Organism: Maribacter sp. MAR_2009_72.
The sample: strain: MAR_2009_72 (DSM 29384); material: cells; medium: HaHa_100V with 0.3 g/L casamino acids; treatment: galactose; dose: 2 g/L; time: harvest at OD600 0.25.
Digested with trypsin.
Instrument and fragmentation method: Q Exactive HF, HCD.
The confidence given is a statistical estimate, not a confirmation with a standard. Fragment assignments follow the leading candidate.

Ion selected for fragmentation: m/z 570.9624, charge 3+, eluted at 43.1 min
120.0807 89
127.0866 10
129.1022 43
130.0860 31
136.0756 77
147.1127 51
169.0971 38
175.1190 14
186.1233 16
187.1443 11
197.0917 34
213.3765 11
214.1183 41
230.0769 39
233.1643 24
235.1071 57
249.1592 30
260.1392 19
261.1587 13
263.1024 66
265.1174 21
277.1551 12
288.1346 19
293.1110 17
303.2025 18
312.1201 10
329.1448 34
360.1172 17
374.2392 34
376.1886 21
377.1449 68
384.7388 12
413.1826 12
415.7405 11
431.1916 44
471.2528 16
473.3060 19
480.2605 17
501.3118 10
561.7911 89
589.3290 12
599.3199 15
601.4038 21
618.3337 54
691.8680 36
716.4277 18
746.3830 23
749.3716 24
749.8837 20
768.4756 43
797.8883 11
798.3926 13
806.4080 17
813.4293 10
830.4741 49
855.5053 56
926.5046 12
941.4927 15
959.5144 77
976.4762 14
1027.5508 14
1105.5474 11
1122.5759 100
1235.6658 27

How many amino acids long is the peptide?
It has 15 residues.

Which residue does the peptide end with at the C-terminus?
K, lysine.

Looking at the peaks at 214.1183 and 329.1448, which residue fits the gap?
Between the peaks lies a gap of 115.0265, matching aspartate (D), for which the residue mass is 115.0269.

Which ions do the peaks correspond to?
147.1127 → y1
303.2025 → y3
374.2392 → y4
473.3060 → y5
601.4038 → y6
716.4277 → y7
830.4741 → y8
415.7405 → y8++
959.5144 → y9
480.2605 → y9++
1122.5759 → y10
561.7911 → y10++
1235.6658 → y11
618.3337 → y11++
691.8680 → y12++
806.4080 → y14++
214.1183 → b2
329.1448 → b3
129.1022 → y1-H2O
130.0860 → y1-NH3
471.2528 → y9-H2O++
1105.5474 → y10-NH3
797.8883 → y14-NH3++
197.0917 → b2-NH3
312.1201 → b3-NH3
186.1233 → a2
230.0769 → internal ND
233.1643 → internal FL-CO
235.1071 → internal DF-CO
249.1592 → internal LY-CO
261.1587 → internal FL
263.1024 → internal DF
265.1174 → internal YE-CO
277.1551 → internal LY
293.1110 → internal YE
376.1886 → internal DFL
377.1449 → internal NDF
120.0807 → immonium F
136.0756 → immonium Y
798.3926 → y14-NH3++ isotope

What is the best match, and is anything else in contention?
VNDFLYENDKVAGVK
Match confidence: 99%
Next best: none found

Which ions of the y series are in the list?
y1, y3, y4, y5, y6, y7, y8, y9, y10, y11, y12 and y14.

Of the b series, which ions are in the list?
b2 and b3.

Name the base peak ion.
m/z 1122.5759 is identified as y10, representing the last 10 residues (YENDKVAGVK), charge 1+.